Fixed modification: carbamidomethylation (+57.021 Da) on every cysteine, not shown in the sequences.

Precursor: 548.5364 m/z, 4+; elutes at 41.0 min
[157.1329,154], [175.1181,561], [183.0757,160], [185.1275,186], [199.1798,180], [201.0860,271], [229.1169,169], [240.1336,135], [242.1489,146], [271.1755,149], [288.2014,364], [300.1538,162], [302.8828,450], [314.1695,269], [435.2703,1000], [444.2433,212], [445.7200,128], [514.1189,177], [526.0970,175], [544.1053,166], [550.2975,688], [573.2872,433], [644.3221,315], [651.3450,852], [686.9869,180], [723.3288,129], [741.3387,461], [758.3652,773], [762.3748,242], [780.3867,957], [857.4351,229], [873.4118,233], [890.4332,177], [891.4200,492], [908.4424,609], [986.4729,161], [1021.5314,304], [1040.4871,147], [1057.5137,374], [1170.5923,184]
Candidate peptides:
* KSDLEANVEALIQETDFLR [0.99]
Mods: none | Molecular formula: C95H155N25O34 | Theoretical neutral mass: 2190.1168 Da | Error: -0.2 ppm | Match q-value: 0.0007 | Order taken from the database: K1-L4
Fragment annotation: 435.2703 y3, 780.3867 y6, 651.3450 y5, 758.3652 b7, 550.2975 y4, 908.4424 y7, 175.1181 y1, 891.4200 y7-17, 741.3387 b7-17, 573.2872 b5, 1057.5137 b10, 288.2014 y2, 644.3221 b6, 1021.5314 y8, 201.0860 internal EA, 314.1695 internal LEA, 762.3748 y6-18, 857.4351 b8, 444.2433 b4, 185.1275 internal AL, 1170.5923 b11, 890.4332 y7-18, 229.1169 internal DL, 300.1538 internal VEA, 986.4729 b9, 183.0757 internal EA-18, 157.1329 internal AL-28, 271.1755 y2-17, 1040.4871 b10-17, 242.1489 internal IQ, 445.7200 y7-18^2

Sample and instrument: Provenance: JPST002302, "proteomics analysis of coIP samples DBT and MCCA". Sample: Mus musculus. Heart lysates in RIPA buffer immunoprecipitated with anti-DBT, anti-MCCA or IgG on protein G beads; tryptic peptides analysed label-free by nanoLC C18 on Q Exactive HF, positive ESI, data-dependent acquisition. Sample details: genotype: wild type; treatment: anti-MCCA antibody pull-down. Protease: trypsin. The fragmentation method was HCD.